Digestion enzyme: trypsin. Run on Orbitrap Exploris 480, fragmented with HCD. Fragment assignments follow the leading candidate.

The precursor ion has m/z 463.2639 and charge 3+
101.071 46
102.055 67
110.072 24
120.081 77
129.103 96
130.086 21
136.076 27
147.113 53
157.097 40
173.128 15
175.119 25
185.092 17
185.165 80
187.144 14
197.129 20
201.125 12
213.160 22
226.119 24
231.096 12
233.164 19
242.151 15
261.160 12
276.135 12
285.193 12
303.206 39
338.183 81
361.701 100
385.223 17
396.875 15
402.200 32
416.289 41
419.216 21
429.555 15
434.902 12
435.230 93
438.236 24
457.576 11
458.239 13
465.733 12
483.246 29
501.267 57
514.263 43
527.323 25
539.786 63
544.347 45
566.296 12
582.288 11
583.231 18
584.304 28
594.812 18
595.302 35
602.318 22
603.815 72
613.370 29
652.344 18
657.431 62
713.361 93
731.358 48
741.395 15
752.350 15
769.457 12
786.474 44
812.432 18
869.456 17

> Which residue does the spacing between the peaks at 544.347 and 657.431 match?
The residue mass of leucine or isoleucine (L/I) is 113.084, which matches the gap of 113.084.

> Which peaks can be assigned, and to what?
| m/z | ion |
|---|---|
| 147.113 | y1 +K |
| 303.206 | y3 +GV |
| 416.289 | y4 +I |
| 544.347 | y5 +Q |
| 657.431 | y6 +L |
| 786.474 | y7 +E |
| 402.200 | b4 |
| 501.267 | b5 +V |
| 602.318 | b6 +T |
| 731.358 | b7 +E |
| 129.103 | y1-H2O |
| 130.086 | y1-NH3 |
| 285.193 | y3-H2O |
| 527.323 | y5-NH3 |
| 385.223 | y7-NH3 2+ |
| 584.304 | b6-H2O |
| 101.071 | imm. Q |
| 102.055 | imm. E |

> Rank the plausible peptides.
KTGDVTELQIGVK
Confidence: very high, 99%

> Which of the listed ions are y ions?
y1, y3, y4, y5, y6 and y7.

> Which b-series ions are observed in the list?
b4, b5, b6 and b7.